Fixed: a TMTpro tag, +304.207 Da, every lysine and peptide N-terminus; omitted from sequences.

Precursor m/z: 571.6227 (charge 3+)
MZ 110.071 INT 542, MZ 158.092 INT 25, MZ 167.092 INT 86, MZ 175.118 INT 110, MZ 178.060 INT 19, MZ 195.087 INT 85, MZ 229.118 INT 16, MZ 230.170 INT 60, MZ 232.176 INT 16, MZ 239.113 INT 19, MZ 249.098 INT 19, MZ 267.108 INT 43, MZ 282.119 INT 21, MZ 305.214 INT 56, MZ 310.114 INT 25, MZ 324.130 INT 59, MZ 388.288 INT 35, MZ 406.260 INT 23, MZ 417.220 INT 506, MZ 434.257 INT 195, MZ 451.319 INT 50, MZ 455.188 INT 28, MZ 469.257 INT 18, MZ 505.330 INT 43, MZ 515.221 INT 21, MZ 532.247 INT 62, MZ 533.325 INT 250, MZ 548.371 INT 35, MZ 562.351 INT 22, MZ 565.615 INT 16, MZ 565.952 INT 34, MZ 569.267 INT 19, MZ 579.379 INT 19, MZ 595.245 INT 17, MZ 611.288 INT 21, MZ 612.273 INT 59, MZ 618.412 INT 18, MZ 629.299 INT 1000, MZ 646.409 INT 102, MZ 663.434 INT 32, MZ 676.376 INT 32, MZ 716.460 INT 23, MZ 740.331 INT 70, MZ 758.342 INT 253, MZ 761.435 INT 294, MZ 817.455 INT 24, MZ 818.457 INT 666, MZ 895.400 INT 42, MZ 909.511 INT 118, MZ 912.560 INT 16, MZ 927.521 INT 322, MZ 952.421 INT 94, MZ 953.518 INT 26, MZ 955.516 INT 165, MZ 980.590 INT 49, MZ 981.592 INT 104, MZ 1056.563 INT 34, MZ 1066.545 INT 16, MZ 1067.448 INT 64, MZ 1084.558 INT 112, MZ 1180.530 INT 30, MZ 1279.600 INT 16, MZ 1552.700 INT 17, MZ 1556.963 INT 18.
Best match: EVLDGHEPDGGQR
Certainty: 0.99
Molecular formula: C65[13C]7H114N20[15N]2O26; Explained intensity: 87%; Cleavages seen: 10 of 12; Measured neutral mass: 1711.846 Da; Termini: one end was not made by the enzyme; Order not shown by the fragments: G10-Q12
Ion assignments: y1 175.118; y4 417.220; y5 532.247; y6 629.299; y7 758.342; y8 895.400; y9 952.421; y10 1067.448; y11 1180.530; y12 1279.600; b1 434.257; b2 533.325; b3 646.409; b4 761.435; b5 818.457; b6 955.516; b7 1084.558; y1-NH3 158.092; y5-NH3 515.221; y6-H2O 611.288; y6-NH3 612.273; y7-H2O 740.331; b6-H2O++ 469.257; b7-H2O 1066.545; a1 406.260; a2 505.330; a3 618.412; a6 927.521; a7 1056.563; precursor-H2O+++ 565.615; internal-GH-CO 167.092; internal-GH 195.087; internal-LD 229.118; internal-HE-CO 239.113; internal-HE-H2O 249.098; internal-HE 267.108; internal-DGH 310.114; internal-GHE 324.130; internal-PDGGQ 455.188; imm(H) 110.071; whole tag 305.214

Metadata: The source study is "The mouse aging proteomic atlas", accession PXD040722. The sample analysed here came from Mus musculus. The sample: strain: C57BL/6J; genotype: wild type; mixed in run: ages 6, 15, 24 and 30 months. Digestion of the proteins employed trypsin. Acquisition instrument: Orbitrap Fusion Lumos.